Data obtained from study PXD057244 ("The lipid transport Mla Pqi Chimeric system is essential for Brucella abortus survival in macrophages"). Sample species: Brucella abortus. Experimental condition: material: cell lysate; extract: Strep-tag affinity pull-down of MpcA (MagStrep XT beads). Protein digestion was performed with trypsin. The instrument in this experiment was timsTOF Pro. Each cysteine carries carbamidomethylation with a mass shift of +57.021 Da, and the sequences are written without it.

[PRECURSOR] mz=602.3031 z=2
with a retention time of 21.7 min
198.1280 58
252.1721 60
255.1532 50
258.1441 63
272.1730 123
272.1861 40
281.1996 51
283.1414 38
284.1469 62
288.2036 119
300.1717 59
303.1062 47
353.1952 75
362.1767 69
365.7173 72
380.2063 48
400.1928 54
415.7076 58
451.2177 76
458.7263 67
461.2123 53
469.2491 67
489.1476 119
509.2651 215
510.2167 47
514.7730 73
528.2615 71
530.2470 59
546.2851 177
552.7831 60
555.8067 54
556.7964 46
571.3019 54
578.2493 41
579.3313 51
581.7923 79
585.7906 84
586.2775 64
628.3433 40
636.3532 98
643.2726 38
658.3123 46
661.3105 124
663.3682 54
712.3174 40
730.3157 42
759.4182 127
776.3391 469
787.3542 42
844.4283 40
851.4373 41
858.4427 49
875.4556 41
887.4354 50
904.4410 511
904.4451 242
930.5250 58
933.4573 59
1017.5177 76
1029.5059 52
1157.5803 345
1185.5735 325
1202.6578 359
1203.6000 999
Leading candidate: WLKDDEELR
Confidence: 0.99
Chemical formula: C53H82N14O18 | Precursor error: -1.2 ppm | Bonds covered: 8 of 8 | Protein: Polar-differentiation response regulator DivK (divK, Q7BBW0) | Position in protein: 67-75 | Species: Brucella abortus | Neutral mass: 1202.592 Da | Order taken from the database: none
Fragment assignments: 288.2036 = y2 +LR; 546.2851 = y4 +EE; 661.3105 = y5 +D; 776.3391 = y6 +D; 904.4410 = y7 +K; 1017.5177 = y8 +L; 509.2651 = y8²⁺; 300.1717 = b2 +WL; 658.3123 = b5 +KDD; 787.3542 = b6 +E; 1029.5059 = b8 +EL; 272.1730 = a2; 1203.6000 = precursor; 489.1476 = int(DDEE)